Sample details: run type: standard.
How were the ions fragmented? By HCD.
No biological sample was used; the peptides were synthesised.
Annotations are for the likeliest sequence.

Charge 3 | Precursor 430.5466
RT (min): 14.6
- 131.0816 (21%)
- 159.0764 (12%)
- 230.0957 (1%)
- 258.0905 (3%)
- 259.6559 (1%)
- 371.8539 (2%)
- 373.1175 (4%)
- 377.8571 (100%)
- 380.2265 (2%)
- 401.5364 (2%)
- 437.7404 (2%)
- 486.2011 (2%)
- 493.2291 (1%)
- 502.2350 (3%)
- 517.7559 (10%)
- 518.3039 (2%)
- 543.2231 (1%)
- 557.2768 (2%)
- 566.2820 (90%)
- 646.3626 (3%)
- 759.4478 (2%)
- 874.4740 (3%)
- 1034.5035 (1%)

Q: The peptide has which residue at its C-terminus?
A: It is lysine (K).

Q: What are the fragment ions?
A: a2 at 131.0816, b2 at 159.0764, int PC(cam)-28 at 230.0957, int PC(cam) at 258.0905, y4^2 at 259.6559, int PC(cam)D at 373.1175, y10^3 at 377.8571, y7^2 at 380.2265, y11^3 at 401.5364, y8^2 at 437.7404, int PC(cam)DL at 486.2011, y9^2 at 517.7559, y4 at 518.3039, int PC(cam)DLG at 543.2231, y10-18^2 at 557.2768, y10^2 at 566.2820, y6 at 646.3626, y7 at 759.4478, y8 at 874.4740, y9 at 1034.5035

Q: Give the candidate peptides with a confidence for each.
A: SAPC(cam)DLGASQRK [confident, 99%]